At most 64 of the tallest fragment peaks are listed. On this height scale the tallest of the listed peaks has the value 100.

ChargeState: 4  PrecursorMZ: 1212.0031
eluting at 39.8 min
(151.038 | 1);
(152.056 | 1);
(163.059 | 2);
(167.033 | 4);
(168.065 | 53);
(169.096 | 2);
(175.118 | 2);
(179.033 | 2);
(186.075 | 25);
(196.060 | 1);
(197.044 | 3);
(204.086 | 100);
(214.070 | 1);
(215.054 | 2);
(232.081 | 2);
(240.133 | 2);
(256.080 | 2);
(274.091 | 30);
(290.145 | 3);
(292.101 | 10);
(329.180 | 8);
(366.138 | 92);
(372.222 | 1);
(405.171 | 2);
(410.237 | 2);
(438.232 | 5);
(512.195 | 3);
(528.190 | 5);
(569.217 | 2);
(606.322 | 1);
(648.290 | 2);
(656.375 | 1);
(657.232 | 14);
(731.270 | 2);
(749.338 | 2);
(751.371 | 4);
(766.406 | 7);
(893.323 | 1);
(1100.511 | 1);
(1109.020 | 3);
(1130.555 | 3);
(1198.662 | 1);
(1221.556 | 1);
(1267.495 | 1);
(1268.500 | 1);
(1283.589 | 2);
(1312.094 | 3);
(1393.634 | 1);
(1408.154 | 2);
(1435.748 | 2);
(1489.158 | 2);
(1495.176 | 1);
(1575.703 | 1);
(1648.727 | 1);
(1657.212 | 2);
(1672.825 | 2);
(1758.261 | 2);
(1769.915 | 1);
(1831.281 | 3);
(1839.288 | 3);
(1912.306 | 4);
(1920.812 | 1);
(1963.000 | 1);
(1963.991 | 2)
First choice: SLGSGGSVSQLFSN(+2627.95)FTGSVDDR
Estimated probability: 90%
Next best: -
Modified residues: an N-glycan of composition HexNAc6Hex6Fuc1NeuAc1 on N14; Elemental formula: C194H310N34O108; Theoretical neutral mass: 4843.9811 Da; Intensity explained: 80%; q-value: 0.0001; Observed mass: 4843.983 Da
Peak assignments: HexNAc-2H2O 168.065; y1 175.118; HexNAc-H2O 186.075; HexNAc 204.086; b3-H2O 240.133; NeuAc-H2O 274.091; y2 290.145; NeuAc 292.101; internal SQL 329.180; HexHexNAc 366.138; y3 405.171; HexHexNAcFuc 512.195; Hex2HexNAc 528.190; y6 648.290; HexHexNAcNeuAc 657.232; y7 749.338; Y0²⁺ 1109.020; Y1+Fuc²⁺ 1283.589; Y2²⁺ 1312.094

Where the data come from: The peptides result from digestion with trypsin. Fragmentation | HCD.